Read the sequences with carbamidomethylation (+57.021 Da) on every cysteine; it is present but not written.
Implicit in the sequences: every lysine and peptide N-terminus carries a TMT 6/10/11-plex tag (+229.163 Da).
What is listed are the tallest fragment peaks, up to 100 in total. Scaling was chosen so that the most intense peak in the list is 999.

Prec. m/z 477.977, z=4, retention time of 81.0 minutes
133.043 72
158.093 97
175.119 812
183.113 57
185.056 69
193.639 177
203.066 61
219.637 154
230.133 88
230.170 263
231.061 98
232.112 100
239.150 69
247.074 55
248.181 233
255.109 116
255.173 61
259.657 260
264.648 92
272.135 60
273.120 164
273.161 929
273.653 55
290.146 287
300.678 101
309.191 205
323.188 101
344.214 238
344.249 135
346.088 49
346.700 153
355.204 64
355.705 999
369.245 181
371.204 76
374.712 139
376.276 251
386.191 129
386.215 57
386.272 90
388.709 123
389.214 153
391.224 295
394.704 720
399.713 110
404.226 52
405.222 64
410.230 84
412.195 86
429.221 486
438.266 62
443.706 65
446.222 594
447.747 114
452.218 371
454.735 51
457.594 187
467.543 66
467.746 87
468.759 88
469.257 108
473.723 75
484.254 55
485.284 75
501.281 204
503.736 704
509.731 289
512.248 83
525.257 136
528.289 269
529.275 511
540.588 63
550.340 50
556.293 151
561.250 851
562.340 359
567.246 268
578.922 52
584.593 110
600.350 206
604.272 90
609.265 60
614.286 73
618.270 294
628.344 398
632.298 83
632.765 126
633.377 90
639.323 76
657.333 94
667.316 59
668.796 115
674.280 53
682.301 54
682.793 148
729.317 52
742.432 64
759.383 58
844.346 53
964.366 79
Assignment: RCVMDDDNEVRDR, probability 0.99
Modifications: only the fixed ones
Molecular formula: C71[13C]4H126N25[15N]O28S2
Calculated monoisotopic mass: 1907.8781 Da
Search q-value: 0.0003
Protein's organism: Homo sapiens
Neutral mass: 1907.879 Da
Residues whose order the peaks leave open: V10-R11
What each peak is: y1 175.119, y2 290.146, y4^2 273.161, y6^2 394.704, y7^2 452.218, y8^2 509.731, y9^2 567.246, y10^2 632.765, y11^2 682.301, b1 386.272, b1^2 193.639, b2^2 273.653, b3^2 323.188, b4^2 388.709, b5^2 446.222, b6^2 503.736, b7^2 561.250, b8^2 618.270, b9^2 682.793, b11^3 540.588, y1-NH3 158.093, y2-H2O 272.135, y2-NH3 273.120, y3-NH3 429.221, y5-NH3 657.333, y6-NH3^2 386.191, y7-NH3^2 443.706, b2-H2O 528.289, b2-NH3 529.275, b2-H2O^2 264.648, b3-NH3 628.344, b4-NH3 759.383, b8-H2O^2 609.265, b9-NH3^2 674.280, parent-NH3^4 473.723, internal DD-CO 203.066, internal DD 231.061, internal MD 247.074, internal DDD 346.088, internal VRD 371.204, imm C(cam) 133.043, cleaved tag 230.170

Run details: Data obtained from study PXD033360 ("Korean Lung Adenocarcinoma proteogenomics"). The sample comes from Homo sapiens. Sample conditions: material: lung tissue; clinical group: never-smoker lung adenocarcinoma without EGFR or ALK alteration; extract: tryptic peptides, high-pH reversed-phase fraction, global proteome; fraction: 8. Digestion protease: trypsin. The instrument was Q Exactive, and the fragmentation method was HCD.